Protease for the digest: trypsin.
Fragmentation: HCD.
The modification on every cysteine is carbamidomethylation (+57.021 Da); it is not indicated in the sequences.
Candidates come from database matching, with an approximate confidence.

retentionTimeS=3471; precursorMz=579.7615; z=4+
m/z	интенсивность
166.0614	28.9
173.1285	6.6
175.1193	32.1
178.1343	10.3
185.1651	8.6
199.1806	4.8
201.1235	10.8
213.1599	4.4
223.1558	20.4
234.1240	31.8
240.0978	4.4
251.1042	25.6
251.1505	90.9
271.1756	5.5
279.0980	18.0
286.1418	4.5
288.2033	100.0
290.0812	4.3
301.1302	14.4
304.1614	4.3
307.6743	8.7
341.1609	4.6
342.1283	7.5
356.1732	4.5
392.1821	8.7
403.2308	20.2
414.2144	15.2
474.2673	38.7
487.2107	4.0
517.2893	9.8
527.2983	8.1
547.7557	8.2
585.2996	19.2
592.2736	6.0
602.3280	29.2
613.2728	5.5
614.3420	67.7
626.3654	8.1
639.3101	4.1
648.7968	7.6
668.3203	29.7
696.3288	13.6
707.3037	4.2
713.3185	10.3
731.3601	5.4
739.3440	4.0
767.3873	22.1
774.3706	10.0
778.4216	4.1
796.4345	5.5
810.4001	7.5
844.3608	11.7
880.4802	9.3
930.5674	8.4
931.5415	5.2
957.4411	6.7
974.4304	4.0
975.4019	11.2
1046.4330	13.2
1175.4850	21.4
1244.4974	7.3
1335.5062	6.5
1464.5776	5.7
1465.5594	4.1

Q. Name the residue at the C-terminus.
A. It is arginine (R).

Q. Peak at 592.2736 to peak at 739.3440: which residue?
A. The spacing comes out at 147.0704. That corresponds to phenylalanine (F), residue mass 147.0684.

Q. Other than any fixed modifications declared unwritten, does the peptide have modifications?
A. No, none to report.

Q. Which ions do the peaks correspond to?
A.
| m/z | ion |
|---|---|
| 175.1193 | y1 |
| 288.2033 | y2 |
| 403.2308 | y3 |
| 474.2673 | y4 |
| 602.3280 | y5 |
| 251.1505 | b2 |
| 592.2736 | b5 |
| 739.3440 | b6 |
| 957.4411 | b8 |
| 547.7557 | b9^2 |
| 613.2728 | b10^2 |
| 648.7968 | b11^2 |
| 713.3185 | b12^2 |
| 271.1756 | y2-17 |
| 585.2996 | y5-17 |
| 223.1558 | a2 |
| 290.0812 | internal EC |
| 342.1283 | internal PED |
| 356.1732 | internal AFH |
| 487.2107 | internal AFHM |
| 707.3037 | internal PEDFAF |

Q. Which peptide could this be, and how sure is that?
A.
1. LHPEDFAFHMAECEQADLR (prob. 99%)
Further peaks fit a co-eluting peptide: YHILVTSFCPGWVR [z=3] - b2 301.1302, b3 414.2144, y4 517.2893, b4 527.2983, y5 614.3420, b5 626.3654, y6 774.3706